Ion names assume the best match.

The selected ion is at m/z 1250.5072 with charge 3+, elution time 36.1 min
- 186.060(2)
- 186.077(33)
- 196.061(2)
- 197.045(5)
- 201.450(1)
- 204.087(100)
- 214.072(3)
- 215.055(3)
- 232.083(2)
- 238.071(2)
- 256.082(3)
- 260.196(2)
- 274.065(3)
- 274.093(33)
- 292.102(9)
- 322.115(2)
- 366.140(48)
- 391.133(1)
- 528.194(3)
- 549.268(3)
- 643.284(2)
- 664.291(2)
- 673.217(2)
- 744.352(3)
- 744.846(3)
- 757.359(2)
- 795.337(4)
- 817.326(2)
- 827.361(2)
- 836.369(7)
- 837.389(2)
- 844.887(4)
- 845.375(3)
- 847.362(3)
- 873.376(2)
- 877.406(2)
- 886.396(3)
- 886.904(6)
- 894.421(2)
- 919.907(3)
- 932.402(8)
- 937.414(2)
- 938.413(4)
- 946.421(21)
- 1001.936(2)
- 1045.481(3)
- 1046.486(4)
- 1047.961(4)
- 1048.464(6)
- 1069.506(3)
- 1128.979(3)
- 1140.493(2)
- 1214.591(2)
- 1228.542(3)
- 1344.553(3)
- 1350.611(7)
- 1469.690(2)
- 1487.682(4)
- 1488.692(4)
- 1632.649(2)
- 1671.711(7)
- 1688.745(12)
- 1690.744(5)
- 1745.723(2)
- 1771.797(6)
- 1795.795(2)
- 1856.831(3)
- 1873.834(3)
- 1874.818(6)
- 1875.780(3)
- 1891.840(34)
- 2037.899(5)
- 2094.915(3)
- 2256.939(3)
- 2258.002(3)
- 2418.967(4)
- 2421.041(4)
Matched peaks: 186.077 = oxonium HexNAc-H2O; 204.087 = oxonium HexNAc; 260.196 = y2; 274.093 = oxonium NeuAc-H2O; 292.102 = oxonium NeuAc; 322.115 = b3-17; 366.140 = oxonium HexHexNAc; 528.194 = oxonium Hex2HexNAc; 549.268 = y4; 664.291 = y5; 744.352 = y12^2+; 757.359 = b7; 795.337 = y6; 844.887 = Y0^2+; 877.406 = b8-17; 894.421 = b8; 932.402 = y7; 946.421 = Y1^2+; 1045.481 = y8; 1046.486 = y8 isotope; 1047.961 = Y2^2+; 1048.464 = Y2^2+ isotope; 1128.979 = Y3^2+; 1140.493 = b10; 1350.611 = y11; 1469.690 = y12-18; 1487.682 = y12; 1488.692 = y12 isotope; 1688.745 = Y0; 1891.840 = Y1; 2037.899 = Y1+Fuc; 2094.915 = Y2; 2256.939 = Y3
Putative peptide: SN[+2059.7349]HTGFLHMDC[+57.0215]EIK picked at isotope +1 (confidence 0.90)
Mods: an N-glycan of composition HexNAc4Hex5Fuc1NeuAc1 on N2 and carbamidomethylation on C11; Calculated monoisotopic mass: 3747.4796 Da; Share of listed intensity explained: 74%; Backbone bonds with an ion: 8 of 13; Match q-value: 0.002; Protein: Inactive rhomboid protein 2 (RHBDF2, Q6PJF5); Observed mass: 3748.500 Da (M+1 peak); Residues whose order the peaks leave open: S1-N2, T4-F6, C11-E12, I13-K14

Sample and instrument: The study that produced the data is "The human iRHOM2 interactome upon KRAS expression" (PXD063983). The sample is from Homo sapiens. The study asks which proteins bind the ADAM17 cofactor iRhom2 when oncogenic KRAS signalling is active. HA-tagged iRhom2, or empty vector as a bait control, was pulled down with anti-HA beads from HEK293T cells co-expressing GFP or KRAS G12V, in three independent experiments. Conditions of this sample: material: cells (anti-HA immunoprecipitate); genotype: HA-iRhom2 wild type; treatment: KRAS G12V expression; medium: DMEM high glucose with 10% FBS; extract: anti-HA pull-down, on-bead tryptic digest. Peptides were generated by digestion with trypsin. The spectra come from Q Exactive, and fragmentation was by HCD.